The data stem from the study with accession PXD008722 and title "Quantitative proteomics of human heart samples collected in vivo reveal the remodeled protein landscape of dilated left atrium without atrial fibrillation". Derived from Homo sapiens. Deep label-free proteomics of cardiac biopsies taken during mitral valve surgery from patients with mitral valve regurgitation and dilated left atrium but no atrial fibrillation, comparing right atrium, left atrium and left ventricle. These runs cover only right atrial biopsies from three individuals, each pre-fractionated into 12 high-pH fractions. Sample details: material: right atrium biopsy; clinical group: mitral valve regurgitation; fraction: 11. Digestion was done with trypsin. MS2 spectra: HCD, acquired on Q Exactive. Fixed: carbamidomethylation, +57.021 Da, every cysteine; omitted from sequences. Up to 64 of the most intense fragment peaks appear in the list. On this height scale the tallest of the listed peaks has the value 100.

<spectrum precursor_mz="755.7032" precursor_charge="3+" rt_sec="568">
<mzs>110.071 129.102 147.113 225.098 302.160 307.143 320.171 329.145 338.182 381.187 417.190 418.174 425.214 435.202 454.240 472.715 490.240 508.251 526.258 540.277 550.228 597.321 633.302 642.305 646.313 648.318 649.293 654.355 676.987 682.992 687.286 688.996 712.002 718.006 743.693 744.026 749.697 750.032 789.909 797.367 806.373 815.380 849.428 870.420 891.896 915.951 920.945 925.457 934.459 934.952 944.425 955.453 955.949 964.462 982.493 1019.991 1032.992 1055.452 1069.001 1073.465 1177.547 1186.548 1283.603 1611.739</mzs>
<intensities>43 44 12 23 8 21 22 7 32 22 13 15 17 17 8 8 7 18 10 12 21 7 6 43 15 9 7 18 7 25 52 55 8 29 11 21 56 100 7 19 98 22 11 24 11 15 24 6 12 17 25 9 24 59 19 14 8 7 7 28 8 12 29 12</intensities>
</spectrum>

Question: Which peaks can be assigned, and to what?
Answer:
147.113,y(1) +K
307.143,y(2) +C
435.202,y(3) +Q
550.228,y(4) +D
687.286,y(5) +H
815.380,y(6) +K
944.425,y(7) +E
472.715,y(7)++
1073.465,y(8) +E
1186.548,y(9) +L
1283.603,y(10) +P
642.305,y(10)++
1611.739,y(14)
806.373,y(14)++
870.420,y(15)++ +K
920.945,y(16)++ +T
964.462,y(17)++ +S
1032.992,y(18)++ +H
688.996,y(18)+++
718.006,y(19)+++ +S
338.182,b(3) +LSH
425.214,b(4) +S
526.258,b(5) +T
654.355,b(6) +K
982.493,b(10)
540.277,b(11)++ +P
789.909,b(15)++
915.951,b(17)++ +HD
129.102,y(1)-H2O
417.190,y(3)-H2O
418.174,y(3)-NH3
797.367,y(6)-H2O
1055.452,y(8)-H2O
633.302,y(10)-H2O++
955.453,y(17)-H2O++
955.949,y(17)-NH3++
320.171,b(3)-H2O
508.251,b(5)-H2O
849.428,b(16)-H2O++
749.697,parent-H2O+++
750.032,parent-NH3+++
225.098,int SH
329.145,int PSGS
381.187,int KHD
454.240,int HSTK
597.321,int PLEEK
110.071,imm H

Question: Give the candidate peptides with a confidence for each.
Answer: LSHSTKPSGSPLEEKHDQCK (99%)